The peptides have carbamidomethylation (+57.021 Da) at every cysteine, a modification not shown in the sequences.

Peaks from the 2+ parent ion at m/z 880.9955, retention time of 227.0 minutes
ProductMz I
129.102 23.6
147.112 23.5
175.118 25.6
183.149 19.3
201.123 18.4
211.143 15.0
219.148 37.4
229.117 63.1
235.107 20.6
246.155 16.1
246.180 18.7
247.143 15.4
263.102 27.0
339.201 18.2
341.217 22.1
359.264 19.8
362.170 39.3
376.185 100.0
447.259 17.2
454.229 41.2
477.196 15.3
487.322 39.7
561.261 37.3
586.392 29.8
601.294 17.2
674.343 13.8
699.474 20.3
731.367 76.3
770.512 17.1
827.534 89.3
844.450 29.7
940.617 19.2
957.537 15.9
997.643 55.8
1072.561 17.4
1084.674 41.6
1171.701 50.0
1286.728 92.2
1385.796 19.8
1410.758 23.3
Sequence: IDFVDSSGLGALVQLVK (very strong)
Chemical formula: C80H133N19O25
Theoretical neutral mass: 1759.9720 Da
Mass error: +2.5 ppm
Share of listed intensity explained: 71%
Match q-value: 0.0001
Matched peaks: 376.185 = b(3), 1286.728 = y(13), 827.534 = y(8), 229.117 = b(2), 997.643 = y(10), 1171.701 = y(12), 1084.674 = y(11), 487.322 = y(4), 362.170 = int(DFV), 219.148 = int(FV-CO), 586.392 = y(5), 263.102 = int(DF), 129.102 = y(1)-H2O, 147.112 = y(1), 341.217 = int(LVQ), 235.107 = int(DF-CO), 699.474 = y(6), 1385.796 = y(14), 359.264 = y(3), 940.617 = y(9), 246.180 = y(2), 201.123 = a(2), 770.512 = y(7), 247.143 = int(FV), 477.196 = int(DFVD)
Apparently also in the isolation window: LALSTNANQAVFPLQDLLGLGEEAR, charge 3, m/z 880.81; its peaks: 175.118 = y(1), 246.155 = y(2), 561.261 = y(5), 674.343 = y(6), 731.367 = y(7), 844.450 = y(8), 957.537 = y(9), 1072.561 = y(10), 1410.758 = y(13)

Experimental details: Sample details: organism: cyanobacterial consortium (Candidatus Phormidium alkaliphilum with heterotrophic bacteria); material: cell pellet; treatment: 13C-bicarbonate (2% 13C); setting: stirred photobioreactor, 16:8 h light:dark. Protease for the digest: trypsin. Fragmentation: HCD; instrument: Q Exactive.